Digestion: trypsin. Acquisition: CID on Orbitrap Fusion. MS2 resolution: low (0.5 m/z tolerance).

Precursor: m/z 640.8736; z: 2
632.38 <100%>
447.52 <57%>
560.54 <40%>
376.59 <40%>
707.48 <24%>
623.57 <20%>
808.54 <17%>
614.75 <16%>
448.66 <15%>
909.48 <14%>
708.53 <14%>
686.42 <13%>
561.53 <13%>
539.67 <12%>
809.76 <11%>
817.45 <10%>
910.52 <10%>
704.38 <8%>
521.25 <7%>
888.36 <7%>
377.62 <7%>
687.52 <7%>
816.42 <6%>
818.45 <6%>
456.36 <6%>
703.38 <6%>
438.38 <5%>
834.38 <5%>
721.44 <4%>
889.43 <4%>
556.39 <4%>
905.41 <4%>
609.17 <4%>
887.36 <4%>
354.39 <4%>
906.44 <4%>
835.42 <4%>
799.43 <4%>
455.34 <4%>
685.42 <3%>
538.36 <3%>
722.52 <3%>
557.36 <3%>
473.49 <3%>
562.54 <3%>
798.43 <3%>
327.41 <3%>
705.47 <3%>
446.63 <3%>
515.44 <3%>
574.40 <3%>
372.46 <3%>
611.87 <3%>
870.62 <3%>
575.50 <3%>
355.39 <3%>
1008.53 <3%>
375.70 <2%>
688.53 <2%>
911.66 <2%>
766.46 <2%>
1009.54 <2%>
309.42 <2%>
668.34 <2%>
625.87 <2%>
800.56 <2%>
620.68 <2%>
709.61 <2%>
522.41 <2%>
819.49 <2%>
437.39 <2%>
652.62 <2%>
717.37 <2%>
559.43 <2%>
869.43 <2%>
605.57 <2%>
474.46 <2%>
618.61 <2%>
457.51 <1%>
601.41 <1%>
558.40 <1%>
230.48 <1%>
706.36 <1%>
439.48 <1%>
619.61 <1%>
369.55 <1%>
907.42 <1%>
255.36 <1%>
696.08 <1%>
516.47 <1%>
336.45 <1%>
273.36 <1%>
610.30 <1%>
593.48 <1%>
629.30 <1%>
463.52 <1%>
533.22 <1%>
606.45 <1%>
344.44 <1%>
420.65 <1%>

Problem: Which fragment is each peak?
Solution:
- 447.52: y2
- 560.54: y3
- 376.59: y1
- 707.48: y4
- 808.54: y5
- 448.66: y2 iso1
- 909.48: y6
- 708.53: y4 iso1
- 561.53: y3 iso1
- 539.67: y8-18(2+)
- 817.45: b8-17
- 704.38: b7-17
- 377.62: y1 iso1
- 816.42: b8-18
- 818.45: b8-17 iso1
- 456.36: b5-17
- 703.38: b7-18
- 834.38: b8
- 721.44: b7
- 556.39: b6-18
- 905.41: b9
- 354.39: b4-18
- 473.49: b5
- 705.47: b7-17 iso1
- 574.40: b6
- 457.51: b5-17 iso1

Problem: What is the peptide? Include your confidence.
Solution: QGSVTTFLAK[TMT6plex], high, 99%

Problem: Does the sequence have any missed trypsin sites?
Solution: No site was missed.

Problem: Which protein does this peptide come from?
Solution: Fibulin-2 (Fbln2, P37889), residues 1202 to 1211.

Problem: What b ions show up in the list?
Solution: b5, b6, b7, b8 and b9.